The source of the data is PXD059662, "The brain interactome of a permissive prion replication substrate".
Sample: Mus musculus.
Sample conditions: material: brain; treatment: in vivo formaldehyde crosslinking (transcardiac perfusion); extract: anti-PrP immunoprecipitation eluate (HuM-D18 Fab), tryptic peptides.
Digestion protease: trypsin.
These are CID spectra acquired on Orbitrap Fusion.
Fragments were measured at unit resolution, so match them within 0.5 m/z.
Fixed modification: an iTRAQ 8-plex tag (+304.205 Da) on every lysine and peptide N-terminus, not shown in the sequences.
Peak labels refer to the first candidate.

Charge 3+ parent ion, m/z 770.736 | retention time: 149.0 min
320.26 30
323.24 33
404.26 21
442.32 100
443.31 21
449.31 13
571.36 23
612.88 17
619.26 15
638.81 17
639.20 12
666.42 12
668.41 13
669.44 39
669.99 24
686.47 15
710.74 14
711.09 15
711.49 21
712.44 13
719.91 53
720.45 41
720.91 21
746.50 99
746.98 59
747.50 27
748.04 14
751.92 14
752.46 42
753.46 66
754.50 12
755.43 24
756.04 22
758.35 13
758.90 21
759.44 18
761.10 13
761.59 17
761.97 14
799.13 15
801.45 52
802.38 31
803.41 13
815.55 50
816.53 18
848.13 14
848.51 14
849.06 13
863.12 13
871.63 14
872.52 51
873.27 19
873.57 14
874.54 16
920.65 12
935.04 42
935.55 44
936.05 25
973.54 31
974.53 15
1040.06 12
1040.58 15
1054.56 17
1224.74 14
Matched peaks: 442.32 y4 | 571.36 y5 | 686.47 y6 | 801.45 y7 | 872.52 y8 | 973.54 y9 | 848.51 y15²⁺ | 404.26 b1 | 815.55 b5 | 1224.74 b8 | 669.44 b9²⁺ | 719.91 b10²⁺ | 755.43 b11²⁺ | 935.04 b14²⁺ | 1040.06 b16²⁺ | 668.41 y6-H2O | 711.09 b10-H2O²⁺ | 746.50 b11-H2O²⁺ | 443.31 y4 isotope | 802.38 y7 isotope | 816.53 b5 isotope | 974.53 y9 isotope
Top candidate: VNPTVFFDITADDEPLGR, secure
Mods: only the fixed ones
Chemical formula: C97[13C]7H160N25[15N]O33
Theoretical neutral mass: 2309.1846 Da
Share of listed intensity explained: 46%
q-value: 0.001
Taxon: Mus musculus
Measured neutral mass: 2309.186 Da
Order not shown by the fragments: N2-P3, T4-V5, F6-D8, P15-L16, G17-R18